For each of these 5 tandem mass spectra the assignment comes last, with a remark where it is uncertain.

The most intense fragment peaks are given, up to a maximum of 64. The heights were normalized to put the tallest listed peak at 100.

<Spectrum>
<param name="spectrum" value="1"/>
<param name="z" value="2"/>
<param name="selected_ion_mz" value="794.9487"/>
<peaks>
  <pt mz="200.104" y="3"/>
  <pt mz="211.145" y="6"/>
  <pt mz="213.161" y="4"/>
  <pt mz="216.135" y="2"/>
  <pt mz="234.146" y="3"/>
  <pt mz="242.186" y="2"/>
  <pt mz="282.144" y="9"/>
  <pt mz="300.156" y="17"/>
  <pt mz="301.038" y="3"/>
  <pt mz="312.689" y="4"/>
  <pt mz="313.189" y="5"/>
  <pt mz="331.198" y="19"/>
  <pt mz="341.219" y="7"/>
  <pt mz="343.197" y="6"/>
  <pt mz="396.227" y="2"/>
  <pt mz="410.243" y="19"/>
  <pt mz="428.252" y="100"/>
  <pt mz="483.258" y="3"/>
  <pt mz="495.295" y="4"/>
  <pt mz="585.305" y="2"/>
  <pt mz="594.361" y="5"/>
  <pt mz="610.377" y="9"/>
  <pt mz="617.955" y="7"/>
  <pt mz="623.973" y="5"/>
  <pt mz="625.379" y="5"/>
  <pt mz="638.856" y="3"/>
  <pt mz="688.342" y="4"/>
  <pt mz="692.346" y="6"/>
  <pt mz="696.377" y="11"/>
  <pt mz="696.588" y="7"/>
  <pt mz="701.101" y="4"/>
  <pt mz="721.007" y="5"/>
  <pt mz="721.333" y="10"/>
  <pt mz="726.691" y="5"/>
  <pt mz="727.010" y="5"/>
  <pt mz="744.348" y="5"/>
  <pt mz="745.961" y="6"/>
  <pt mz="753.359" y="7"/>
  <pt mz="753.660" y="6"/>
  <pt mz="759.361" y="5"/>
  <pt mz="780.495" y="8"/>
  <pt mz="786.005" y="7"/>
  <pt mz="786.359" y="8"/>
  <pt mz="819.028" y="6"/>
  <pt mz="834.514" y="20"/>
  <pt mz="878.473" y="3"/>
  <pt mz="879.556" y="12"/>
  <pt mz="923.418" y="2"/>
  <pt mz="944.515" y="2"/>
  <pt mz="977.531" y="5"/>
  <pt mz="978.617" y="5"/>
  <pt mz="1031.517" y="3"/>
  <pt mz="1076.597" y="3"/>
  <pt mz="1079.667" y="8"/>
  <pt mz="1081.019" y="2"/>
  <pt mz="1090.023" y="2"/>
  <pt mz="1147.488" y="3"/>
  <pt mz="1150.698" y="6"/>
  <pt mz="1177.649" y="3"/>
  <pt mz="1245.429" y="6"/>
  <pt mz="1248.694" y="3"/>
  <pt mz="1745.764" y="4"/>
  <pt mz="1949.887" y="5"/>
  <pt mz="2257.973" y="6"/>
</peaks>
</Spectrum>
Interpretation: VLQATVVAVGSGS[Phospho]K[Label:2H(4)]GK[Label:2H(4)]
Estimated confidence: 0.50
Close rivals: VLQATVVAVGS[Phospho]GSK[Label:2H(4)]GK[Label:2H(4)] 0.40
Fragment matches for the leading candidate: [(879.556, "y10-H3PO4"), (610.377, "y7-H3PO4"), (1079.667, "y12-H3PO4"), (780.495, "y9-H3PO4"), (341.219, "b3"), (745.961, "parent-H3PO4++"), (1150.698, "y13-H3PO4"), (978.617, "y11-H3PO4"), (594.361, "b6-H2O"), (977.531, "y10"), (495.295, "b5-H2O"), (213.161, "b2"), (878.473, "y9"), (1076.597, "y11"), (1177.649, "y12"), (1248.694, "y13")]

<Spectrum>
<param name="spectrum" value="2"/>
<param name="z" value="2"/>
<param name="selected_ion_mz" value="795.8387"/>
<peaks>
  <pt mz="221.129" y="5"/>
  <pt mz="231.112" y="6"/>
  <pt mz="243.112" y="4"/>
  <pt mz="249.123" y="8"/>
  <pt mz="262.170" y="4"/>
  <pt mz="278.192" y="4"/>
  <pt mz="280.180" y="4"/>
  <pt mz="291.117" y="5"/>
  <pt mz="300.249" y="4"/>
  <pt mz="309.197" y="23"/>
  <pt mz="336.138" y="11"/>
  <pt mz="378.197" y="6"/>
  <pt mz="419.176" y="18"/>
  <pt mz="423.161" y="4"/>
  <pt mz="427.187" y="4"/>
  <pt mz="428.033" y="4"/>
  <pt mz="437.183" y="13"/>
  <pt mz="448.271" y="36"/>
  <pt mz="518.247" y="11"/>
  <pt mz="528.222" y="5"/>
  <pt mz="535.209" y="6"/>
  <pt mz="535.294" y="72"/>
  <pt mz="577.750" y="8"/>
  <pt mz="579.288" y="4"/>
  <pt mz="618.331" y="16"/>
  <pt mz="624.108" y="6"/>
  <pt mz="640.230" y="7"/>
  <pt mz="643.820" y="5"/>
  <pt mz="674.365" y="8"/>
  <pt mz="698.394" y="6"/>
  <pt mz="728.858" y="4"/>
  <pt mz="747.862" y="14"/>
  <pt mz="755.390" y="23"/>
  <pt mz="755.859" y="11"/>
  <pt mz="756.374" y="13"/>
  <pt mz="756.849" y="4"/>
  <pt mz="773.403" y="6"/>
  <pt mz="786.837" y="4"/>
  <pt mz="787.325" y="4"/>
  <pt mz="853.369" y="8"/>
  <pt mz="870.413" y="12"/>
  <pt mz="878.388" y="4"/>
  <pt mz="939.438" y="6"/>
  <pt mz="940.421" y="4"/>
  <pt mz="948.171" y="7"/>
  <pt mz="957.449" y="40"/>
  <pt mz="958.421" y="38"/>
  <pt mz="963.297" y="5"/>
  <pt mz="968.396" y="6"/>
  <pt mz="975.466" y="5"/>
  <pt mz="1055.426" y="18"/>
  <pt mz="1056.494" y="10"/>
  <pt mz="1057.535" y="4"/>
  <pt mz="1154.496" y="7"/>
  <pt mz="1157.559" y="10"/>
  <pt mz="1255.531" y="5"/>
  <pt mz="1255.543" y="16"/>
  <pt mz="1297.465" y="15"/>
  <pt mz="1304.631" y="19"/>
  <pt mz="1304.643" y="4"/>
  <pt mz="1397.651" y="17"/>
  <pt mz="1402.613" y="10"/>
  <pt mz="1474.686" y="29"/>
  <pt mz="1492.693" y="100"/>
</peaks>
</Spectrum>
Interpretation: GMFTVSDHT[Phospho]PEQR[Label:13C(6)]
Estimated confidence: 0.99
Precursor error: -0.8 ppm
Cleavages seen: 8 of 12
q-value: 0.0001
Fragment matches: [(535.294, "y4"), (957.449, "y8-H3PO4"), (309.197, "y2"), (755.390, "y6-H3PO4"), (1304.631, "y11-H3PO4"), (419.176, "b4-H2O"), (1055.426, "y8"), (618.331, "y5-H3PO4"), (1255.543, "y10"), (437.183, "b4"), (870.413, "y7-H3PO4"), (336.138, "b3"), (518.247, "b5-H2O"), (1402.613, "y11"), (1157.559, "y10-H3PO4"), (249.123, "internal FT"), (577.750, "y9++"), (853.369, "y6"), (1154.496, "y9"), (968.396, "y7"), (231.112, "internal FT-H2O"), (378.197, "y6-H3PO4++"), (528.222, "y8++"), (221.129, "internal FT-CO"), (787.325, "parent-NH3++"), (427.187, "y6++"), (786.837, "parent-H2O++"), (579.288, "y10-H3PO4++")]

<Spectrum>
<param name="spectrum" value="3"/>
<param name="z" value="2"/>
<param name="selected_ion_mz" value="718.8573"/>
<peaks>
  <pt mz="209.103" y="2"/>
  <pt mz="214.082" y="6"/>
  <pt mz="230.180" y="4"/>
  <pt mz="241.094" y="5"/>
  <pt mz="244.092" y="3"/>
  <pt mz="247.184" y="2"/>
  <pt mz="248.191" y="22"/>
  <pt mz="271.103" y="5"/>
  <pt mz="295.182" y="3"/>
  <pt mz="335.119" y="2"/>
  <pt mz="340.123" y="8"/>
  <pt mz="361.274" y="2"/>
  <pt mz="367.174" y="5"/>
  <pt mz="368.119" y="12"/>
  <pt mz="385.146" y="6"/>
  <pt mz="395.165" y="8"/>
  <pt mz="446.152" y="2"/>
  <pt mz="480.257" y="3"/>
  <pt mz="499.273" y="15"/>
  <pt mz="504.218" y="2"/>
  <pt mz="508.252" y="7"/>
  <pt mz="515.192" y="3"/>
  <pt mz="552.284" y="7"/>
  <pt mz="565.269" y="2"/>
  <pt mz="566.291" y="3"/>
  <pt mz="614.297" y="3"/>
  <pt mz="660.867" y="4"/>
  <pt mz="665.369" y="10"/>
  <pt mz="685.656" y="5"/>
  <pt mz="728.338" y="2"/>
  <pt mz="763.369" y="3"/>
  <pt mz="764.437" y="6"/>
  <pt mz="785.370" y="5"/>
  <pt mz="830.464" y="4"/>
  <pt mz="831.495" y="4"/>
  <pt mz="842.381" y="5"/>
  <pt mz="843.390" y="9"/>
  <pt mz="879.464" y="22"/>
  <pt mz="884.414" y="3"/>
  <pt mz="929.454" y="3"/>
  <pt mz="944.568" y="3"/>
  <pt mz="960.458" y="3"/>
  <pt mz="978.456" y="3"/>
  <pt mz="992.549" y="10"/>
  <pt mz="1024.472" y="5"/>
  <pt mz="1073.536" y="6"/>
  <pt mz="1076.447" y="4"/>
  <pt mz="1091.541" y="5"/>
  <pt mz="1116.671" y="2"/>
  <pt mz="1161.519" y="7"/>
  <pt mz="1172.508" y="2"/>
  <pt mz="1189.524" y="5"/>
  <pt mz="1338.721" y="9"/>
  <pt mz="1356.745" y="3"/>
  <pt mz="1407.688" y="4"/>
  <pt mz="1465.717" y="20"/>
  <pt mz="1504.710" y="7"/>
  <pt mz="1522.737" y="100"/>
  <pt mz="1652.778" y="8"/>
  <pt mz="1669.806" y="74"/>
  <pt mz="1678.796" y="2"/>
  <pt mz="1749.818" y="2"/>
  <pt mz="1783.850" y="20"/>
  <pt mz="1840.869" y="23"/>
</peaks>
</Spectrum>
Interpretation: ADAHLGS[Phospho]SSVALPK[Label:2H(4)]
Estimated confidence: 0.25
Close rivals: ADAHLGSSS[Phospho]VALPK[Label:2H(4)] 0.25; ADAHLGSS[Phospho]SVALPK[Label:2H(4)] 0.25
Fragment matches for the leading candidate: [(248.191, "y2"), (395.165, "b4"), (508.252, "b5"), (1189.524, "b12"), (367.174, "a4"), (1091.541, "b12-H3PO4"), (831.495, "y9-H3PO4"), (230.180, "y2-H2O"), (1076.447, "b11"), (944.568, "y10-H3PO4"), (480.257, "a5"), (929.454, "y9"), (978.456, "b11-H3PO4"), (361.274, "y3"), (565.269, "b6")]

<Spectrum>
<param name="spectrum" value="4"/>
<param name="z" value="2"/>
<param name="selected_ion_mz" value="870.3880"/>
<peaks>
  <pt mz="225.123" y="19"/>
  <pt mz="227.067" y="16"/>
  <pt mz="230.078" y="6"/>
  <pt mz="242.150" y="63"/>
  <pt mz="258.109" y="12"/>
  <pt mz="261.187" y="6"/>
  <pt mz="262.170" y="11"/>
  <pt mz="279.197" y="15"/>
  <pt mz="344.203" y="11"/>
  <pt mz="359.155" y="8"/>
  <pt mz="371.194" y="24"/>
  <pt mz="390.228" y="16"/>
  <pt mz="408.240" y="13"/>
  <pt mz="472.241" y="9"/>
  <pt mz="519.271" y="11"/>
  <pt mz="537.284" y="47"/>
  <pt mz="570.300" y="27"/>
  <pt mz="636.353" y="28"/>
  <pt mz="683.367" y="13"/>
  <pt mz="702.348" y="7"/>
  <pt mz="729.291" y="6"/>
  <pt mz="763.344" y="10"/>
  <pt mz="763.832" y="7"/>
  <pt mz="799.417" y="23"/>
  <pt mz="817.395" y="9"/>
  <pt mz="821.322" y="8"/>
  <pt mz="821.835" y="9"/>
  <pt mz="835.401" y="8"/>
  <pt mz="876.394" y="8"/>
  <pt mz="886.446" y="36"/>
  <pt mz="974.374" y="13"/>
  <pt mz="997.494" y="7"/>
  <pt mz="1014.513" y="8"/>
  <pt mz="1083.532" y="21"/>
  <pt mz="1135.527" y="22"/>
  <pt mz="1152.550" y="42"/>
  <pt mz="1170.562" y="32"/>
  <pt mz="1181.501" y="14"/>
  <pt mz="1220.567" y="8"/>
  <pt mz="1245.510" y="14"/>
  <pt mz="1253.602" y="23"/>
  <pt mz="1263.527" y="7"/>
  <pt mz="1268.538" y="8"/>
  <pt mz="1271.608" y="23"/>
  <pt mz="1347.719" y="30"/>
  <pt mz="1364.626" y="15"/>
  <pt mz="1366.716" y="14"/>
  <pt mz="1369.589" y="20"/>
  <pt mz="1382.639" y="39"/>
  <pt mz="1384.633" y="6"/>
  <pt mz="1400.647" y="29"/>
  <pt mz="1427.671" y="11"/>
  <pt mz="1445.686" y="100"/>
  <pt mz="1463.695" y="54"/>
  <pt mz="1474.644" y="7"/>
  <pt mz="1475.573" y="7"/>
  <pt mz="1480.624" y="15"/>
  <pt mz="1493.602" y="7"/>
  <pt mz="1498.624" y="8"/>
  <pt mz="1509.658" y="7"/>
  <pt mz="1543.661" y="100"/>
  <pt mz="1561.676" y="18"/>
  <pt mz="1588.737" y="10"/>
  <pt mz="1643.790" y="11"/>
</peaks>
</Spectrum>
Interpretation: LQETSS[Phospho]QSYVEEQK[Label:2H(4)]
Estimated confidence: 0.98
Precursor error: +0.8 ppm
Cleavages seen: 11 of 13
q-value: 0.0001
Fragment matches: [(242.150, "b2"), (537.284, "y4"), (886.446, "y7"), (1170.562, "y10-H3PO4"), (1400.647, "y12-H3PO4"), (636.353, "y5"), (371.194, "b3"), (1271.608, "y11-H3PO4"), (799.417, "y6"), (1083.532, "y9-H3PO4"), (1369.589, "y11"), (225.123, "b2-NH3"), (390.228, "y3-H2O"), (279.197, "y2"), (1480.624, "y12-H2O"), (1181.501, "y9"), (408.240, "y3"), (258.109, "internal QE"), (262.170, "y2-NH3"), (519.271, "y4-H2O"), (472.241, "b4"), (1268.538, "y10"), (1498.624, "y12"), (1014.513, "y8"), (359.155, "internal QET"), (261.187, "y2-H2O")]

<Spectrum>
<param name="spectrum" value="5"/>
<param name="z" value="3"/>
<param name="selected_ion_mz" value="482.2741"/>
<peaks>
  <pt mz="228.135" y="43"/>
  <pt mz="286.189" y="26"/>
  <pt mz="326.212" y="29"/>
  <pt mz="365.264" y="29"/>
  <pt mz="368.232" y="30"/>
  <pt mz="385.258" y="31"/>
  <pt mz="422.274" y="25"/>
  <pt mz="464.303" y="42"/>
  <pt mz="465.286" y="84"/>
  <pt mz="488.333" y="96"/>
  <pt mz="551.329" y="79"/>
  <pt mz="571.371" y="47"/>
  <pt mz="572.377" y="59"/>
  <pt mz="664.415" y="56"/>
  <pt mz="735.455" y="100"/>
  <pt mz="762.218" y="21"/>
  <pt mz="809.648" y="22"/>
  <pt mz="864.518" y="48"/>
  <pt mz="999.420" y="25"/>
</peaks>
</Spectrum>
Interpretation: no peptide assigned

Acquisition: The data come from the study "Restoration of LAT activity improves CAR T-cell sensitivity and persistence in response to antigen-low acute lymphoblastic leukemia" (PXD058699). The analysed material came from Homo sapiens. The peptides result from digestion with trypsin. Measured on Q Exactive HF-X. Fragment peaks have been charge-reduced to 1+ wherever their charge could be determined.